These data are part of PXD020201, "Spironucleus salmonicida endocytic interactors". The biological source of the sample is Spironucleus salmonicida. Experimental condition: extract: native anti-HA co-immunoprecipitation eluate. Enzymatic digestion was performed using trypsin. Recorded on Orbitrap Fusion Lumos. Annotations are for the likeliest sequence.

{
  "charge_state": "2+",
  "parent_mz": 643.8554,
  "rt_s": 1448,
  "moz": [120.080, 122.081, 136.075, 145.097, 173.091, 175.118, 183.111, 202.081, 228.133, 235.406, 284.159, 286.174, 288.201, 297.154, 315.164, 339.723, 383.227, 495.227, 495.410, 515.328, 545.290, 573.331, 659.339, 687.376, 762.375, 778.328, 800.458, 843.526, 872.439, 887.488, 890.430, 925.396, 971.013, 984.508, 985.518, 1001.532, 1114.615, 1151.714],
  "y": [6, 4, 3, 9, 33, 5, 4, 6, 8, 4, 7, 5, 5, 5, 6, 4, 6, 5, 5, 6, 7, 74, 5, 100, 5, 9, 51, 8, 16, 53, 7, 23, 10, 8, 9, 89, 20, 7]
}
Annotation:
* 175.118 = y1 +R
* 288.201 = y2 +L
* 573.331 = y5 +PST
* 687.376 = y6 +N
* 800.458 = y7 +I
* 887.488 = y8 +S
* 1001.532 = y9 +N
* 1114.615 = y10 +L
* 173.091 = b2 +TA
* 286.174 = b3 +L
* 984.508 = y9-NH3
* 145.097 = a2
* 202.081 = int NS
* 228.133 = int LN
* 297.154 = int LNS-H2O
* 315.164 = int LNS
* 985.518 = y9-NH3+i
Best candidate: TALNSINPSTLR
Certainty: confident, 99%
Explained intensity: 76%
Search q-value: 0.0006
Precursor neutral mass: 1285.696 Da